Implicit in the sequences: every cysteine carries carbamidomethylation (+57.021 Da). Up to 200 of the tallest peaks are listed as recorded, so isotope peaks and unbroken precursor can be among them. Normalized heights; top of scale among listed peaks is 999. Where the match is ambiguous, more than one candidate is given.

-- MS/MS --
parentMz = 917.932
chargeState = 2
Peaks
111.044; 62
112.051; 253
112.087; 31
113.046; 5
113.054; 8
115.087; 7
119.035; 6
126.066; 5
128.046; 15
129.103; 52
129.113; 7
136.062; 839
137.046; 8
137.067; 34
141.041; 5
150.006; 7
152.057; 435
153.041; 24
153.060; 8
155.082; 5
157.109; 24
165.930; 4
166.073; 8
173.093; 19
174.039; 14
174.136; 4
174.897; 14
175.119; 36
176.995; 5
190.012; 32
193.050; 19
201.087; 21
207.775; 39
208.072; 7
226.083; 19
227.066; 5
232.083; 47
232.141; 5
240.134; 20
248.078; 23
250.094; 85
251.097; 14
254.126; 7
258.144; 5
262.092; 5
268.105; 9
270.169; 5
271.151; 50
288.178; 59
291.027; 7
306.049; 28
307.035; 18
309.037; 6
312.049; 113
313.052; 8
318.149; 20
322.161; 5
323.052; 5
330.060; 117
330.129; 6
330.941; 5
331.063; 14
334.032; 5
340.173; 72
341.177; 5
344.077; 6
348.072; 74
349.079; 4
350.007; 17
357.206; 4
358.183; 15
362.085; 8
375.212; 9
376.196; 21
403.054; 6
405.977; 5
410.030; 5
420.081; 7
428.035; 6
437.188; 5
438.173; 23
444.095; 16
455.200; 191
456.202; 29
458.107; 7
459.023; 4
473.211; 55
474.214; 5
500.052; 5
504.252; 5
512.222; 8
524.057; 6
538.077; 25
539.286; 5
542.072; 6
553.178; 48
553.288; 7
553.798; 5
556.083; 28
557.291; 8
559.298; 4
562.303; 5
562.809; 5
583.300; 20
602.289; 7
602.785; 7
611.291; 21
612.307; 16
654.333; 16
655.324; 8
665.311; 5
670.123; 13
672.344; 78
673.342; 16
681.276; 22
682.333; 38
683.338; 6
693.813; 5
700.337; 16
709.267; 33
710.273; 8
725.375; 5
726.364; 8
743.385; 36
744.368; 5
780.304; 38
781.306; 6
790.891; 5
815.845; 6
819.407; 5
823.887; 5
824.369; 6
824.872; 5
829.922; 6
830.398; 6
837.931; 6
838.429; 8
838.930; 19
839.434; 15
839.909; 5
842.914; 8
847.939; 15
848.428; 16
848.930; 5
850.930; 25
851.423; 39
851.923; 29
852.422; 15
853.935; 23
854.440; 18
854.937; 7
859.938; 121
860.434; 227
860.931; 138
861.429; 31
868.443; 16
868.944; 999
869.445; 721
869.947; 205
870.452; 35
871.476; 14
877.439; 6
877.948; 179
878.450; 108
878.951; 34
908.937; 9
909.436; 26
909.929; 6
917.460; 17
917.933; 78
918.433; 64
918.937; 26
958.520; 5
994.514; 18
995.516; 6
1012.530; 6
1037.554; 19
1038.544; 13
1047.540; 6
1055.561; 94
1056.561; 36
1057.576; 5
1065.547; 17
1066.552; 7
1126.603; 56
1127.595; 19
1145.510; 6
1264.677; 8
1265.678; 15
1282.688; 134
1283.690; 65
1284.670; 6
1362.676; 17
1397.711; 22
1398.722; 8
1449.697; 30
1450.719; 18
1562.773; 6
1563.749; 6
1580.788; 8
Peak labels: y1 +R (175.12) | y2 +G (232.14) | y4 +GS (376.20) | y5 +Q (504.25) | y7 +PA (672.34) | y8 +A (743.39) | y9 +K (871.48) | y11 +PS (1055.56) | y12 +A (1126.60) | y14 +GV (1282.69) | y15 +D (1397.71) | b2 +RN (271.15) | b4 +S(ph)D (553.18) | b6 +GV (709.27) | b7 +A (780.30) | y1-H2O (157.11) | y4-H2O (358.18) | y7-H2O (654.33) | y8-H2O (725.38) | y11-H2O (1037.55) | y11-NH3 (1038.54) | y14-H2O (1264.68) | y17-H3PO4 (1580.79) | y17-H3PO4^2 (790.89) | b2-NH3 (254.13) | b3-H3PO4 (340.17) | b4-H3PO4 (455.20) | b5-H3PO4 (512.22) | b6-H3PO4 (611.29) | b7-H3PO4 (682.33) | b10-H3PO4 (994.51) | b11-H3PO4 (1065.55) | b11-H2O (1145.51) | b17-H3PO4 (1562.77) | a1 (129.11) | a6 (681.28) | p-H3PO4^2 (868.94) | p^2 (917.93) | APA internal (240.13) | immonium R-NH3 (112.09) | b3-H3PO4 13C (341.18) | b4-H3PO4 13C (456.20) | y7 13C (673.34) | b7-H3PO4 13C (683.34) | b6 13C (710.27) | b7 13C (781.31) | p-H3PO4^2 13C (869.45) | p-H3PO4^2 13C2 (869.95) | p-H3PO4^2 13C3 (870.45) | p^2 13C (918.43) | p^2 13C2 (918.94) | b10-H3PO4 13C (995.52) | y11 13C (1056.56) | b11-H3PO4 13C (1066.55) | y14 13C (1283.69) | y15 13C (1398.72)
Assignment: RNS(ph)DGVAPSKAPAQGSGR
Probability: 99%
Lower-ranked matches: none
Chemical formula: C70H120N27O29P
Calculated monoisotopic mass: 1833.8483 Da
Intensity explained: 45%
Bond coverage: 12 of 17
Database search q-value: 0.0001
Neutral mass: 1833.849 Da
Residues whose order the peaks leave open: R1-N2, G5-V6, P8-S9, P12-A13, G15-S16

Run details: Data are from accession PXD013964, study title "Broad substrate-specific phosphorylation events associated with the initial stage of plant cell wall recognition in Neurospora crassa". organism=Neurospora crassa. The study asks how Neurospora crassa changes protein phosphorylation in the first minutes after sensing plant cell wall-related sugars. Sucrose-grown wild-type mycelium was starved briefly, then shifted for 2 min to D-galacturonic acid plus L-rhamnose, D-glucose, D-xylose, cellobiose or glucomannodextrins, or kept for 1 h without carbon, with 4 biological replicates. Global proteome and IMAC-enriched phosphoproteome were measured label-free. Conditions of this sample: strain: FGSC 2489; genotype: wild type; medium: Vogel's salts, pre-grown on 2% sucrose; treatment: D-glucose; dose: 2 mM; time: 2 minute; extract: IMAC phosphopeptide enrichment. Cleavage enzyme: trypsin. Analysis was carried out on Q Exactive.